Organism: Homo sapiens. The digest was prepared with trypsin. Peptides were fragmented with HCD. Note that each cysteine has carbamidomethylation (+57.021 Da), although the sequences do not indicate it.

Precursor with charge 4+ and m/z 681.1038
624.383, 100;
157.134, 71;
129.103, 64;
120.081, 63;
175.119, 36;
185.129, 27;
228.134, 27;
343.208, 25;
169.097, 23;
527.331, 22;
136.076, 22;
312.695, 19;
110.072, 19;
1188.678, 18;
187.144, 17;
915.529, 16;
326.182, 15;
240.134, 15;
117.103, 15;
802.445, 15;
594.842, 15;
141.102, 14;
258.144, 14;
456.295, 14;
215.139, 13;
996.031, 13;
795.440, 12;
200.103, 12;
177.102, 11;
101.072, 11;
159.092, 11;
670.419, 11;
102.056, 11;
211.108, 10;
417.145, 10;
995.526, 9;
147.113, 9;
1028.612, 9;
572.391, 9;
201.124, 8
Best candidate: ALETM(+15.99)GLWVDCRGHGLTALPALPAR - 0.90
Modifications: oxidation on M5 | Molecular formula: C119H193N35O34S2 | Calculated mass: 2720.3891 Da | Error: -1.1 ppm | Bond coverage: 8 of 24 | Protein's organism: Homo sapiens | Measured neutral mass: 2720.386 Da
Annotation:
  175.119 y1 +R
  343.208 y3 +PA
  456.295 y4 +L
  527.331 y5 +A
  624.383 y6 +P
  312.695 y6^2
  795.440 y15^2
  995.526 y18^2 +WVD
  185.129 b2 +AL
  326.182 y3-NH3
  157.134 a2
  141.102 int. PA-CO
  169.097 int. PA
  187.144 int. LT-CO
  215.139 int. LT
  102.056 imm. E
  110.072 imm. H
  159.092 imm. W
  996.031 y18^2 isotope